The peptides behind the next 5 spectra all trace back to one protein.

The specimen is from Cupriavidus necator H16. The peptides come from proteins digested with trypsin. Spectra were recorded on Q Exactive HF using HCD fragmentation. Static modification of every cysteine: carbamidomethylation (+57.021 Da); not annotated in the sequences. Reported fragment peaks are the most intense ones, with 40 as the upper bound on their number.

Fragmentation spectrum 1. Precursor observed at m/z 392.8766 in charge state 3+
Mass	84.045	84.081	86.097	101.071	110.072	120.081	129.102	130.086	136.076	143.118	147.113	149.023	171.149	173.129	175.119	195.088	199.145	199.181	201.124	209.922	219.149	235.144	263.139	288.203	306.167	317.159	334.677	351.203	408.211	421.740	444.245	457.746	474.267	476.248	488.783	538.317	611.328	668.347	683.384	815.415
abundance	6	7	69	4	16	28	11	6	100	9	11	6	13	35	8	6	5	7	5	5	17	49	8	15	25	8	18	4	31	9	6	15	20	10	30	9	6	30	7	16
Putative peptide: YVVFGHGEIR (99%)
Peak assignments:
mz,ion
84.05,Imm-E-H2O
86.10,Imm-L/I
110.07,Imm-H
120.08,Imm-F
136.08,Imm-Y
171.15,internal-VV-CO
175.12,y1
195.09,internal-GH
199.15,internal-VV
235.14,a2
263.14,b2
288.20,y2
306.17,y5^2
334.68,y6^2
408.21,y7^2
457.75,y8^2
474.27,y4
611.33,y5
668.35,y6
815.42,y7

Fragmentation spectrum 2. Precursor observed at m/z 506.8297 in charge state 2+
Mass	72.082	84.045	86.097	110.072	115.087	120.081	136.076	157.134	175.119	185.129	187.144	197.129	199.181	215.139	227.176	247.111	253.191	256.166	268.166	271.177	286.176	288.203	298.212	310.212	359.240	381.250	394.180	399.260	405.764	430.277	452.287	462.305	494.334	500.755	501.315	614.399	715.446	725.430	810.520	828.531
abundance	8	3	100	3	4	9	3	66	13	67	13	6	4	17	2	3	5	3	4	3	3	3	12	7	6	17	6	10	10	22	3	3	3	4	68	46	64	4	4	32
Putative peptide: ALLTIAAAIR (99%)
Peak assignments:
mz,ion
86.10,Imm-L/I
157.13,a2
175.12,y1
185.13,b2
187.14,internal-LT-CO
197.13,internal-LT-H2O
199.18,internal-LL-CO
215.14,internal-LT
227.18,internal-LL
256.17,internal-IAA
268.17,internal-TIA-H2O
271.18,y2-NH3
286.18,internal-TIA
288.20,y2
298.21,b3
359.24,y3
381.25,b4-H2O
399.26,b4
405.76,y8-H2O^2
430.28,y4
462.31,y9-H2O^2
494.33,b5-H2O
501.32,y5
614.40,y6
715.45,y7
810.52,y8-H2O
828.53,y8

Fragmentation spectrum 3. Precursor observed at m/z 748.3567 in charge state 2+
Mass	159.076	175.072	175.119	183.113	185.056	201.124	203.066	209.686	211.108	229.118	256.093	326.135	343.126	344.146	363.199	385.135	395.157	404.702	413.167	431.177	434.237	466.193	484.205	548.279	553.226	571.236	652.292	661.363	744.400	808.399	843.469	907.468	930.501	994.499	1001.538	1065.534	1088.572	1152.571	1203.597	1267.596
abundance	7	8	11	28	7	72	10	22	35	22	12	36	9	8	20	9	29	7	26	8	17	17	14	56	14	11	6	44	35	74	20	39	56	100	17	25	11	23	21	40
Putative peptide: EVDSASVM[+15.9949]INASTR (99%)
Peak assignments:
mz,ion
159.08,internal-SA
175.07,internal-DS-CO
175.12,y1
185.06,internal-DS-H2O
201.12,a2
203.07,internal-DS
211.11,b2-H2O
229.12,b2
326.14,b3-H2O
344.15,b3
363.20,y3
404.70,y7^2
413.17,b4-H2O
431.18,b4
434.24,y4
484.21,b5-H2O
548.28,y5
571.24,b6-H2O
661.36,y6
744.40,y7-CH4SO
808.40,y7
843.47,y8-CH4SO
907.47,y8
930.50,y9-CH4SO
994.50,y9
1001.54,y10-CH4SO
1065.53,y10
1088.57,y11-CH4SO
1152.57,y11
1203.60,y12-CH4SO
1267.60,y12

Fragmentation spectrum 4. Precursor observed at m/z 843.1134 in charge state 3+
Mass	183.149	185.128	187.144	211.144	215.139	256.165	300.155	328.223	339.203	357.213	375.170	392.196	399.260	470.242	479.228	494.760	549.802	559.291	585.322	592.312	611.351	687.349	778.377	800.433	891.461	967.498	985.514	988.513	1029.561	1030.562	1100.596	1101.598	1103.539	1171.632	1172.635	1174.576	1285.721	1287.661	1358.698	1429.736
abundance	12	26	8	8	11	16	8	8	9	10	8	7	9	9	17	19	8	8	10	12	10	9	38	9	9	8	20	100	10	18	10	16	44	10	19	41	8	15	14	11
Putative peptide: AIATMAAGLGQIAALADPIGEISNMK (99%)
Peak assignments:
mz,ion
183.15,internal-PI-CO
185.13,b2
211.14,internal-PI
256.17,b3
300.16,internal-LAD
339.20,b4-H2O
357.21,b4
375.17,y3-NH3
392.20,y3
470.24,b5-H2O
479.23,y4
494.76,y9^2
559.29,b6
592.31,y5
687.35,b8
778.38,y7
800.43,b9
891.46,y8
967.50,b11-H2O
985.51,b11
988.51,y9
1103.54,y10
1174.58,y11
1287.66,y12
1358.70,y13
1429.74,y14

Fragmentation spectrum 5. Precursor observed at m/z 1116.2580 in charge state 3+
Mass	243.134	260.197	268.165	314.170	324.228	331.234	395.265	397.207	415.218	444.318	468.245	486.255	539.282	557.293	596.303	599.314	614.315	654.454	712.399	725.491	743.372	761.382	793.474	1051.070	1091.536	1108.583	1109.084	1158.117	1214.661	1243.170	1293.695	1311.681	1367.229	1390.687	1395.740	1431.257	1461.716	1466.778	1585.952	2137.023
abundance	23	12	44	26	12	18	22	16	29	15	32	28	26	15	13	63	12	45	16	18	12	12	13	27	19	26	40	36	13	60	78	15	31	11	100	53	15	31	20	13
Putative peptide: ATLEAAGFTGLVDAAEEDWRLEYLAPILAIK (99%)
Peak assignments:
mz,ion
243.13,internal-LE
260.20,y2
268.17,b3-H2O
314.17,internal-LEA
324.23,internal-PIL
331.23,y3
395.27,internal-LAPI
397.21,b4-H2O
415.22,b4
444.32,y4
468.25,b5-H2O
486.26,b5
539.28,b6-H2O
557.29,b6
596.30,b7-H2O
614.32,b7
654.45,y6
725.49,y7
743.37,b8-H2O
761.38,b8
793.47,y13^2
1051.07,y18^2
1108.58,y19^2
1109.08,y19^2 isotope
1158.12,y20^2
1214.66,y21^2
1243.17,y22^2
1293.70,y23^2
1367.23,y24^2
1395.74,y25^2
1431.26,y26^2
1466.78,y27^2
1585.95,y13

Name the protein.
Gamma-glutamyl phosphate reductase (proA, Q0K710).

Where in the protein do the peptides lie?
ALLTIAAAIR (35-44), AIATMAAGLGQIAALADPIGEISNMK (80-105), ATLEAAGFTGLVDAAEEDWRLEYLAPILAIK (300-330), EVDSASVMINASTR (367-380), YVVFGHGEIR (416-425).

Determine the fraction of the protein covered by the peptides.
21% (91 of 426 residues).